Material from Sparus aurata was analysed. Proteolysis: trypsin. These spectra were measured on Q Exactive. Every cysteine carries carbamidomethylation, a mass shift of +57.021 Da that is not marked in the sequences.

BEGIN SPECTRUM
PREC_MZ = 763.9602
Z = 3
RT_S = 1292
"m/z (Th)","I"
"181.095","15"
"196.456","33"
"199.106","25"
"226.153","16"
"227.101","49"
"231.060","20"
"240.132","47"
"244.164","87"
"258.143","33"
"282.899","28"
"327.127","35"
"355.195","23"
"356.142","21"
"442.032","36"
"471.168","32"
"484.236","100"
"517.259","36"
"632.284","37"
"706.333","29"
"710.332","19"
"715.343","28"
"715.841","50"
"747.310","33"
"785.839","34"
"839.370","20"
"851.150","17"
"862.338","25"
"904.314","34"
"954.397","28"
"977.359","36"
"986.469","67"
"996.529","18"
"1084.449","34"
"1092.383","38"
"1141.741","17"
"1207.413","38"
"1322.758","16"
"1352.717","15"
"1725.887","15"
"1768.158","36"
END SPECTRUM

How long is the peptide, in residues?
Residue count: 20.

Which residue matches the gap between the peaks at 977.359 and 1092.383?
The gap equals 115.024 and corresponds to aspartate (D), which has a residue mass of 115.027.

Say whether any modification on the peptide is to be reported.
None.

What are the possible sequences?
#1 KEPEPEEDEDDDDDDGSEPK (almost certain, 99%)

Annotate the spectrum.
b4+	484.236
y2+	244.164
int. EP	227.101
b2-H2O+	240.132
y11+	1207.413
y10+	1092.383
y6+	632.284
y5+	517.259
y9+	977.359
b2+	258.143
y7+	747.310
int. PEED	471.168
b8+	954.397
int. EP-CO	199.106
y8+	862.338
b3+	355.195
int. EPE	356.142
b7+	839.370
int. DD	231.060
b6+	710.332
y2-H2O+	226.153

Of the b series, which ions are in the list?
b2, b3, b4, b6, b7 and b8.